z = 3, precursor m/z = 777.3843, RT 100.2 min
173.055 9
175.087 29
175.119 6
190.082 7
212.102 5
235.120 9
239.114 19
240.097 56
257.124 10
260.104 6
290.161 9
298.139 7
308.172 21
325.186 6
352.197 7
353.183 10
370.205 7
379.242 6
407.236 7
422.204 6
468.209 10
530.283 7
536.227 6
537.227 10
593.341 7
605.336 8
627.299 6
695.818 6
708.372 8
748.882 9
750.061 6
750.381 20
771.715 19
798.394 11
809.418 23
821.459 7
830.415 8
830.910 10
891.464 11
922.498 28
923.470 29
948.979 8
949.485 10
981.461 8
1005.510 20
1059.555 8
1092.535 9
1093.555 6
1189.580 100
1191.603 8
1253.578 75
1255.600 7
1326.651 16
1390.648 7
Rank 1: QQLDSVVGIHPSAAEEFVTM(+15.99)R
Est. probability: 0.90
Modifications: oxidation on M20
Chemical formula: C100H160N28O34S
Theoretical neutral mass: 2329.1372 Da
Explained intensity: 69%
Bonds covered: 9 of 20
Neutral mass: 2329.131 Da
Ions assigned:
175.119: y1
212.102: y3^2
235.120: internal-HP
239.114: b2-H2O
240.097: b2-NH3
257.124: b2
308.172: internal-GIH
352.197: b3-H2O
353.183: b3-NH3
370.205: b3
468.209: b4-NH3
530.283: b10-H2O^2
627.299: y11^2
695.818: y12^2
771.715: p-NH3^3
798.394: y6
809.418: b8-H2O
830.415: y15^2
830.910: y15^2 iso1
891.464: y17-CH4SO^2
922.498: b9-H2O
923.470: y17^2
1059.555: b10-H2O
1092.535: y20-H2O^2
1189.580: y11-CH4SO
1253.578: y11
1326.651: y12-CH4SO
1390.648: y12

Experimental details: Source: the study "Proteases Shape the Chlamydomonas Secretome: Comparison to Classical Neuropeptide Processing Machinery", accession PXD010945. The analysed material came from Chlamydomonas reinhardtii. Conditions of this sample: material: soluble secretome of mating gametes; extract: SDS-PAGE gel slice, tryptic digest. Protease used: trypsin. The spectra were recorded on Orbitrap Fusion.